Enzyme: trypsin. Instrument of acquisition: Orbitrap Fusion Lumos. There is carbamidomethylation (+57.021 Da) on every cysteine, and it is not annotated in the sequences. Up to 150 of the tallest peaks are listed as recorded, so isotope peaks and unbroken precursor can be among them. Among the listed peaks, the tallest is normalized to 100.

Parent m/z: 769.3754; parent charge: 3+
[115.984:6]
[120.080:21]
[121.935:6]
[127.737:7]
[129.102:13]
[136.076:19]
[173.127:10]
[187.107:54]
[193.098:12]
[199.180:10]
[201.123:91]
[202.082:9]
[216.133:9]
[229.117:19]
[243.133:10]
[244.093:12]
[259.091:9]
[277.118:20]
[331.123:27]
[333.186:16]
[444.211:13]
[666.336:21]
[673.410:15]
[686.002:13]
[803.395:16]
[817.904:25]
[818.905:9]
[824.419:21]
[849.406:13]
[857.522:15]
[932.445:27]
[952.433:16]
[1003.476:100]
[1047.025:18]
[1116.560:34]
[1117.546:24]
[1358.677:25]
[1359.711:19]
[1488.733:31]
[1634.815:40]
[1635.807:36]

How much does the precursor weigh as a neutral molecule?
First m/z − 1.00728, then × 3: 2305.104 Da.

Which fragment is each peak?
333.186 y3 +GTR, 666.336 y5 +WF, 803.395 y6 +H, 932.445 y7 +E, 1003.476 y8 +A, 1116.560 y9 +L, 1358.677 y11 +EL, 1634.815 y13 +FE, 817.904 y13^2+, 229.117 b2 +DI, 201.123 a2, 202.082 internal-SN, 243.133 internal-EI, 244.093 internal-NE, 259.091 internal-EE, 277.118 internal-FE, 331.123 internal-SNE, 444.211 internal-ISNE, 120.080 imm(F), 1635.807 y13 M+1

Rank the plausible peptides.
DISNEIFEELLAEHWFGTR
ID confidence: almost certain, 99%
Next best: none close